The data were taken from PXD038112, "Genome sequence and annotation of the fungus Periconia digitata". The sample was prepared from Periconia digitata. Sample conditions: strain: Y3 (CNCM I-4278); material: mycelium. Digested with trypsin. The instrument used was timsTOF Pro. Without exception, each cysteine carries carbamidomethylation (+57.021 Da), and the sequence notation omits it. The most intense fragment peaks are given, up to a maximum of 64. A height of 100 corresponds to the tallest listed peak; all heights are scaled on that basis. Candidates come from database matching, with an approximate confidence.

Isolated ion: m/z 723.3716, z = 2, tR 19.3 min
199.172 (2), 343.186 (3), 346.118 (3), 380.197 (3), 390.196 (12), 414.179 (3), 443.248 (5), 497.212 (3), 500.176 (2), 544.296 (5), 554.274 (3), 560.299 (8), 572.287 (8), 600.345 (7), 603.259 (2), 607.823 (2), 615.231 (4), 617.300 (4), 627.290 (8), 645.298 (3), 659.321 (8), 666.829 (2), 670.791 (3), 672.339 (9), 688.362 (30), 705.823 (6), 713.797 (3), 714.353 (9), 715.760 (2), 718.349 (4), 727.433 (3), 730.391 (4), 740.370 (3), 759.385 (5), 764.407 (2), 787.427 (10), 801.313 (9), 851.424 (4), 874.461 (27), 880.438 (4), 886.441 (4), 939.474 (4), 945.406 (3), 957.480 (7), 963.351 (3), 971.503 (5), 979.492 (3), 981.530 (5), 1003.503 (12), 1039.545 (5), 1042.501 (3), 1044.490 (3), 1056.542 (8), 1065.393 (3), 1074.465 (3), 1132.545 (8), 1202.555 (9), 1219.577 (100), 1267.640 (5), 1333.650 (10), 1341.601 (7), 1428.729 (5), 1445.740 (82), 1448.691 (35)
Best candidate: LISEESVQAVDQK
Match confidence: 0.99
Modified residues: none
Precursor mass error: -8.5 ppm
Explained intensity: 63%
Species: Periconia digitata
Precursor neutral mass: 1444.729 Da
Order taken from the database: D11-K13
Peak identities:
* 390.196 = y3
* 443.248 = b4
* 544.296 = a5
* 554.274 = b5-H2O
* 560.299 = y5
* 572.287 = b5
* 659.321 = b6
* 666.829 = y12++
* 688.362 = y6
* 740.370 = b7-H2O
* 787.427 = y7
* 874.461 = y8
* 886.441 = b8
* 939.474 = b9-H2O
* 957.480 = b9
* 1003.503 = y9
* 1039.545 = b10-NH3
* 1056.542 = b10
* 1132.545 = y10
* 1202.555 = y11-NH3
* 1219.577 = y11
* 1445.740 = prec